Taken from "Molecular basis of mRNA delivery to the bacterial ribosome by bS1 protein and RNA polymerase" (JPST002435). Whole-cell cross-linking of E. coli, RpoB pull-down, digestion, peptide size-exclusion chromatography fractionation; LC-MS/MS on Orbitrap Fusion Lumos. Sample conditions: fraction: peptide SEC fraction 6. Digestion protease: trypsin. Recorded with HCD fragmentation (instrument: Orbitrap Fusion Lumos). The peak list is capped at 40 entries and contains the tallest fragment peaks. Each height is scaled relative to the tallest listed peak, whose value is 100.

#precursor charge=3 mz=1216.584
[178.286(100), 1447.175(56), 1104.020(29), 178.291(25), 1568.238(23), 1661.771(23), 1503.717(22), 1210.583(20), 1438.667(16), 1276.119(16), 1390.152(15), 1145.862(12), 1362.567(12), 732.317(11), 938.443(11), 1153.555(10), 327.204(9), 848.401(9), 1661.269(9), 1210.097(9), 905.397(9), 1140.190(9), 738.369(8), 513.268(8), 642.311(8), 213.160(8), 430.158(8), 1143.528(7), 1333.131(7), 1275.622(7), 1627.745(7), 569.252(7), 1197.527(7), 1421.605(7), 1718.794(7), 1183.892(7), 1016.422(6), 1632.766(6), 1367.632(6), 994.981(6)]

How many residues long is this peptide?
33 residues.

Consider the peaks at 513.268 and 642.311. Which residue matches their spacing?
The gap amounts to 129.043; the matching residue is glutamate (E) at residue mass 129.043.

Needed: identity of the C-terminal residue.
K = lysine.

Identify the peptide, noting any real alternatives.
VLNGEEINNDMLVSMLLNSGHGIFSDNDELETK [almost certain, 99%]

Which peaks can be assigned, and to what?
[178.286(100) [?], 1447.175(56) [y_26++], 1104.020(29) [y_20++], 178.291(25) [?], 1568.238(23) [y_28++], 1661.771(23) [y_30++ 13C], 1503.717(22) [y_27++], 1210.583(20) [precursor-H2O+++], 1438.667(16) [y_26-NH3++], 1276.119(16) [y_23++ 13C], 1390.152(15) [y_25++], 1145.862(12) [y_31+++], 1362.567(12) [?], 732.317(11) [?], 938.443(11) [y_17++], 1153.555(10) [y_21++], 327.204(9) [b_3+], 848.401(9) [y_7+], 1661.269(9) [y_30++], 1210.097(9) [y_22++], 905.397(9) [?], 1140.190(9) [?], 738.369(8) [b_7-NH3+], 513.268(8) [b_5+], 642.311(8) [b_6+], 213.160(8) [b_2+], 430.158(8) [internal NGEE], 1143.528(7) [?], 1333.131(7) [y_24++], 1275.622(7) [y_23++], 1627.745(7) [b_30-NH3++], 569.252(7) [?], 1197.527(7) [y_10+], 1421.605(7) [?], 1718.794(7) [?], 1183.892(7) [?], 1016.422(6) [?], 1632.766(6) [y_29++], 1367.632(6) [y_12+], 994.981(6) [y_18++]]